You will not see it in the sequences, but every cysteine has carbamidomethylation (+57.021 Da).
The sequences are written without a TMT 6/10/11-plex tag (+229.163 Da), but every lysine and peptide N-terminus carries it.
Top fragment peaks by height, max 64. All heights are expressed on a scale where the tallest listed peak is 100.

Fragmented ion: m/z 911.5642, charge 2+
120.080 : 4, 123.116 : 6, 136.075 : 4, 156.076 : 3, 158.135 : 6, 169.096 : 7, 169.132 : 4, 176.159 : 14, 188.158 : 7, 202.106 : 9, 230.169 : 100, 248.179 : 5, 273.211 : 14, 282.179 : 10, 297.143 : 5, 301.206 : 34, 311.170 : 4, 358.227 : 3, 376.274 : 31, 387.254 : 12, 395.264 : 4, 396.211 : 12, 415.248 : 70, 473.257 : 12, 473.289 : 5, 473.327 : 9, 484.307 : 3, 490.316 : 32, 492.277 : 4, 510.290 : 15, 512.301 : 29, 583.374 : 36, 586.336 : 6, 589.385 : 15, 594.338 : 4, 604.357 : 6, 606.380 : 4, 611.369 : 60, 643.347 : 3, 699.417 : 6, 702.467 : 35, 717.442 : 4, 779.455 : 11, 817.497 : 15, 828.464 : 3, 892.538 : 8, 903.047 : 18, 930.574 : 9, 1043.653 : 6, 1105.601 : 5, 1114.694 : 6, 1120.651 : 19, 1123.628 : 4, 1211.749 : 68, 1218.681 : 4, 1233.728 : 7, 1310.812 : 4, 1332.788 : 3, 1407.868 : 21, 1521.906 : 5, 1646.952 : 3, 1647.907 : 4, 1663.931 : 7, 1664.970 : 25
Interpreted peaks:
y(1)	376.274
y(2)	490.316
y(3)	589.385
y(4)	702.467
y(5)	817.497
y(6)	930.574
y(7)	1043.653
y(8)	1114.694
y(9)	1211.749
y(9)^2+	606.380
y(10)	1310.812
y(11)	1407.868
y(12)	1521.906
b(1)	301.206
b(2)	415.248
b(3)	512.301
b(4)	611.369
b(6)	779.455
b(7)	892.538
b(9)	1120.651
b(10)	1233.728
b(11)	1332.788
y(2)-NH3	473.289
b(4)-NH3	594.338
a(1)	273.211
a(2)	387.254
a(3)	484.307
a(4)	583.374
p-NH3^2+	903.047
internal-PA	169.096
internal-PAL	282.179
internal-NPV	311.170
internal-PALL	395.264
internal-PALLD	510.290
cleaved tag	230.169
Interpretation: ANPVPALLDLVNK, 99%
Chemical formula: C78[13C]8H146N18[15N]2O22 | Calculated mass: 1821.1130 Da | Mass error: +0.5 ppm | Explained intensity: 80% | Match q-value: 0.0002 | Order not fixed by the main ion series: none

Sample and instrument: The specimen is from Nematostella vectensis. Conditions of this sample: material: decellularized mesoglea (extracellular matrix). Enzyme used for proteolysis: trypsin. Note that the instrument was Q Exactive.